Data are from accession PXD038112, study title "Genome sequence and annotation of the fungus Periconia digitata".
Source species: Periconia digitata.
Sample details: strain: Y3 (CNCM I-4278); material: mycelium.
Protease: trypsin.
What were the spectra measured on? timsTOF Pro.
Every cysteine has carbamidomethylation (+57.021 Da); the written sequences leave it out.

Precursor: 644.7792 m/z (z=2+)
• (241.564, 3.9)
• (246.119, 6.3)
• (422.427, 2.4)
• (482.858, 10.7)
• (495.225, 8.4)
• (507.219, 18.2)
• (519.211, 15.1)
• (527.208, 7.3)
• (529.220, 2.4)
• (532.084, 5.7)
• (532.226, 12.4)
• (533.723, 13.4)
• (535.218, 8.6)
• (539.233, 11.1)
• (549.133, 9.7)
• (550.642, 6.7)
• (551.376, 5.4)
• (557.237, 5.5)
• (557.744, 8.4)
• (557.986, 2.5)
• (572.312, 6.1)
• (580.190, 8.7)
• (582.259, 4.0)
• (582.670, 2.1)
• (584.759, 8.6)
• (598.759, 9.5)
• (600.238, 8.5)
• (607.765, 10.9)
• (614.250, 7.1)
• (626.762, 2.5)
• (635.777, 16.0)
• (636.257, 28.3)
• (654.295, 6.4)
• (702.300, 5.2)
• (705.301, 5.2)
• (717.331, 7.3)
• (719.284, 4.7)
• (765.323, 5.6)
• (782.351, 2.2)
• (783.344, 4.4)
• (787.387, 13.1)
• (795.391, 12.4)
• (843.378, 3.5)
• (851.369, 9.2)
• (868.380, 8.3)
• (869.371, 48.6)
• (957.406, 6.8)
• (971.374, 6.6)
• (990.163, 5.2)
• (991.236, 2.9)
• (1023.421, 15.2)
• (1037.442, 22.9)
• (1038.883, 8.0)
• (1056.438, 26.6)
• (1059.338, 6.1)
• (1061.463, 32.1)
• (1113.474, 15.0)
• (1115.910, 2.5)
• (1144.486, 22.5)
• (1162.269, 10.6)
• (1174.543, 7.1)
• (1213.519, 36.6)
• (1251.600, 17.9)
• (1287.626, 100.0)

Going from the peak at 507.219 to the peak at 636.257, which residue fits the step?
That is a gap of 129.038, so it matches glutamate (E) (residue mass 129.043).

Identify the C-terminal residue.
Glycine, G.

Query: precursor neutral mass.
1287.544 Da. Working: subtract the proton mass 1.00728 from the m/z, then multiply by 2.

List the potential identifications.
AGHQTSAESWGTG
Conf.: confident

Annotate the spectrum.
mz,ion
495.225,b5
507.219,y5
582.259,b6
598.759,b12-NH3^2
635.777,precursor-H2O^2
636.257,y6
765.323,b8-NH3
782.351,b8
851.369,b9-H2O
869.371,b9
1023.421,y10
1037.442,b10-H2O
1213.519,b12

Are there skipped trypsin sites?
Missed cleavages: none.